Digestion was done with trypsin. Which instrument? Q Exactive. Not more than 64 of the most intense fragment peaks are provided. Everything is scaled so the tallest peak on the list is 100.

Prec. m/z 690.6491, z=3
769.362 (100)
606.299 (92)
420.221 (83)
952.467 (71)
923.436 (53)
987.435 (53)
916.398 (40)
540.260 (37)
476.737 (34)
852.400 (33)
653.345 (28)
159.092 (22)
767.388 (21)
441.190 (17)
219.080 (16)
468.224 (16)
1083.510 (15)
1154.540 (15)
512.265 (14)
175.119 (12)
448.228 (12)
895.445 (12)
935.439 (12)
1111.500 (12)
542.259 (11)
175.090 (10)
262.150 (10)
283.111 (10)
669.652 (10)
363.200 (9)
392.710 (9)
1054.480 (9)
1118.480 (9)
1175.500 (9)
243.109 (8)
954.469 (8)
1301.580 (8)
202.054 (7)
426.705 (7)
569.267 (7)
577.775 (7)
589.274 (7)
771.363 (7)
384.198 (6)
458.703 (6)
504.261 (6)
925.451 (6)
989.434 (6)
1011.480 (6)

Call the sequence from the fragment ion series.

Precursor neutral mass is 2068.925 Da (m/z 690.6491, charge state 3+).

From a start of water plus a proton (19.018), the y ions read from the C-terminal end:
y1 175.119: +156.101 = R
y2 262.150: +87.031 = S
y3 363.200: +101.050 = T
y4 420.221: +57.021 = G
y5 606.299: +186.078 = W
y6 769.362: +163.063 = Y
y7 916.398: +147.036 = M(+15.99)
y8 987.435: +71.037 = A
y9 1118.480: +131.045 = M
y10 1175.500: +57.020 = G
Beyond the last y ion, up to the whole peptide (MH+): 894.43 = an unresolved gap

b ladder (N-terminus first), start = proton (1.007):
b ion 441.190: +440.183 = an unresolved gap
b ion 540.260: +99.070 = V
b ion 653.345: +113.085 = L/I
b ion 767.388: +114.043 = N
b ion 895.445: +128.057 = Q
b ion 952.467: +57.022 = G
b ion 1083.510: +131.043 = M
b ion 1154.540: +71.030 = A
b ion 1301.580: +147.040 = M(+15.99)

That gives <gap 440.183>VLNQGMAM(+15.99)YWGTSR; these steps do not settle the rest. Each L may be isoleucine.

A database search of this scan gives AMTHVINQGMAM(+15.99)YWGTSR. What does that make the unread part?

- AMTH: calculated 440.184, observed 440.183
Total: 2068.928 Da calculated, 2068.925 Da from the precursor.

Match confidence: confident, 99%
Fragment matches: 159.092: immonium W, 175.090: a2, 175.119: y1, 219.080: internal-AM(+15.99), 243.109: internal-NQ, 262.150: y2, 363.200: y3, 384.198: b7 2+, 420.221: y4, 426.705: y7-CH4SO 2+, 441.190: b4, 448.228: b8 2+, 458.703: y7 2+, 468.224: b9-NH3 2+, 476.737: b9 2+, 512.265: a5, 540.260: b5, 542.259: b10 2+, 569.267: b11-NH3 2+, 577.775: b11 2+, 589.274: y5-NH3, 606.299: y5, 653.345: b6, 767.388: b7, 769.362: y6, 852.400: y7-CH4SO, 895.445: b8, 916.398: y7, 923.436: y8-CH4SO, 935.439: b9-NH3, 952.467: b9, 987.435: y8, 1054.480: y9-CH4SO, 1083.510: b10, 1111.500: y10-CH4SO, 1118.480: y9, 1154.540: b11, 1175.500: y10, 1301.580: b12